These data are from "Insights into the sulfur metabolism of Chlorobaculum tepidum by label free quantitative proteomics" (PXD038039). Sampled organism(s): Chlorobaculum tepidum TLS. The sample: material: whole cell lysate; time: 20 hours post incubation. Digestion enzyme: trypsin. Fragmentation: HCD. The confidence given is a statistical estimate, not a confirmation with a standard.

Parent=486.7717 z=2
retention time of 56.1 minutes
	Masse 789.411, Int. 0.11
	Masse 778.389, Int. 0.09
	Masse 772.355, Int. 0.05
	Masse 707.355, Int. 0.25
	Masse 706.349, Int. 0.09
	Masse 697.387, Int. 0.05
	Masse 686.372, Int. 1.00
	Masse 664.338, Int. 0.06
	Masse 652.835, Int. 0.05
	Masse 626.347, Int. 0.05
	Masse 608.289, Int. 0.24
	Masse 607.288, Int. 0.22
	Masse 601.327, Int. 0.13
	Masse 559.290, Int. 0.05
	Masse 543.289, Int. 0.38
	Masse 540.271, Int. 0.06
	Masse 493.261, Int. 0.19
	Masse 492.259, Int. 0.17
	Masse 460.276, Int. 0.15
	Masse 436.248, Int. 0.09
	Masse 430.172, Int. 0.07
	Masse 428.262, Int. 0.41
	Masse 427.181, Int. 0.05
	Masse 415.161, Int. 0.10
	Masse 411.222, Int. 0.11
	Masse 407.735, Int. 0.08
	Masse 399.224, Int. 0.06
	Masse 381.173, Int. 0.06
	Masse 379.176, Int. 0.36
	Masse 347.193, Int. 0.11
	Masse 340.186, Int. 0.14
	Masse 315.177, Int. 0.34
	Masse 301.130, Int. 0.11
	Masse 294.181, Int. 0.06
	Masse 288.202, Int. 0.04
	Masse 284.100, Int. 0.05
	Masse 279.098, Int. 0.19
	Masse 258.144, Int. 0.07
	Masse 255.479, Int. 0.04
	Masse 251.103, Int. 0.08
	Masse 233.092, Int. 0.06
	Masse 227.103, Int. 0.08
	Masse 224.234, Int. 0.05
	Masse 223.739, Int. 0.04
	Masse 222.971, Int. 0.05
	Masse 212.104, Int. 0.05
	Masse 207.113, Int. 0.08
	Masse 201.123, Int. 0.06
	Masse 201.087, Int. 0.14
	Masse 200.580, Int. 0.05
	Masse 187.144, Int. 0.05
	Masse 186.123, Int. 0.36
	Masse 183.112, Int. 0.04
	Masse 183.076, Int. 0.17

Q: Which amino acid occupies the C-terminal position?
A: It is lysine (K).

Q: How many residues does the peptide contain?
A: Residue count: 9.

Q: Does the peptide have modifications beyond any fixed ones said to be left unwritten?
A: None.

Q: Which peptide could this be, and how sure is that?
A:
1. TGKPELAEK	confident, 99%

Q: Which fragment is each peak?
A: 686.372 = y6; 460.276 = y4; 340.186 = int PEL; 347.193 = y3; 411.222 = int PELA; 436.248 = y8++; 407.735 = y7++; 258.144 = y2-H2O; 399.224 = y7-NH3++; 697.387 = b7; 626.347 = b6